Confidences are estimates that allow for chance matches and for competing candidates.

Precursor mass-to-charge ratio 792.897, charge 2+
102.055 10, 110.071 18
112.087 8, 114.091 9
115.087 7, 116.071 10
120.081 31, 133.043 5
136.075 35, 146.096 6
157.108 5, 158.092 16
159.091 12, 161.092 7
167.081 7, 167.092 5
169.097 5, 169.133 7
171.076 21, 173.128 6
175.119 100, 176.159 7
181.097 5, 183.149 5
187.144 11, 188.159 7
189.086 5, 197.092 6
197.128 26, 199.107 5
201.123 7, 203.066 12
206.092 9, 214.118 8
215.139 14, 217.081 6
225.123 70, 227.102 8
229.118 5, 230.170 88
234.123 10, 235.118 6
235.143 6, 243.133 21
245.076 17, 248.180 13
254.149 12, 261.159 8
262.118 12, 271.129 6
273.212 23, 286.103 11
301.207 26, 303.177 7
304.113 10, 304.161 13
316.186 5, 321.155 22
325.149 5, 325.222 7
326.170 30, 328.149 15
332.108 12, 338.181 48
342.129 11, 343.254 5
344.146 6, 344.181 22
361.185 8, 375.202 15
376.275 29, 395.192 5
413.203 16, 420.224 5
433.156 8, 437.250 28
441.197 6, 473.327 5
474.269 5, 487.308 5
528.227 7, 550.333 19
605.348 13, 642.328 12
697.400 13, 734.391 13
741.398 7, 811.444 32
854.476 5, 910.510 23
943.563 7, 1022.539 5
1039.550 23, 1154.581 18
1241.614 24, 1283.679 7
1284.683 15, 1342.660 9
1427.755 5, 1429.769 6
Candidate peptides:
1. (ac)-SITSDEVNFLVYR | 99%
Modifications: acetylation on the N-terminus | Cleavages seen: 11 of 12 | Protein: F-box-like/WD repeat-containing protein TBL1X (Tbl1x, Q9QXE7) | Protein's organism: Mus musculus | Observed mass: 1583.779 Da
Interpreted peaks: 175.119: y1, 338.181: y2, 437.250: y3, 550.333: y4, 697.400: y5, 811.444: y6, 910.510: y7, 1039.550: y8, 1154.581: y9, 1241.614: y10, 1342.660: y11, 243.133: b2, 344.181: b3, 157.108: y1-H2O, 158.092: y1-NH3, 321.155: y2-NH3, 420.224: y3-NH3, 225.123: b2-H2O, 326.170: b3-H2O, 413.203: b4-H2O, 528.227: b5-H2O, 102.055: a1, 215.139: a2, 316.186: a3, 161.092: internal TS-CO, 171.076: internal TS-H2O, 189.086: internal TS, 201.123: internal EV-CO, 203.066: internal SD, 214.118: internal VN, 217.081: internal DE-CO, 229.118: internal EV, 234.123: internal NF-CO, 245.076: internal DE, 261.159: internal FL, 262.118: internal NF, 286.103: internal TSD-H2O, 304.113: internal TSD, 332.108: internal SDE, 344.146: internal DEV, 361.185: internal VNF, 375.202: internal NFL, 433.156: internal TSDE, 474.269: internal VNFL, 112.087: imm R-NH3, 120.081: imm F, 136.075: imm Y

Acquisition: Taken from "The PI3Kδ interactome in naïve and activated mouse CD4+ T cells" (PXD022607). organism=Mus musculus. Recorded for this sample: material: CD4+ T cell blasts; extract: streptavidin affinity purification; mixed: p110δ-AviTag vs control pull-down, unstimulated vs TCR-stimulated. Digestion of the proteins employed trypsin. Instrument used: Q Exactive Plus. Fragmentation used: HCD.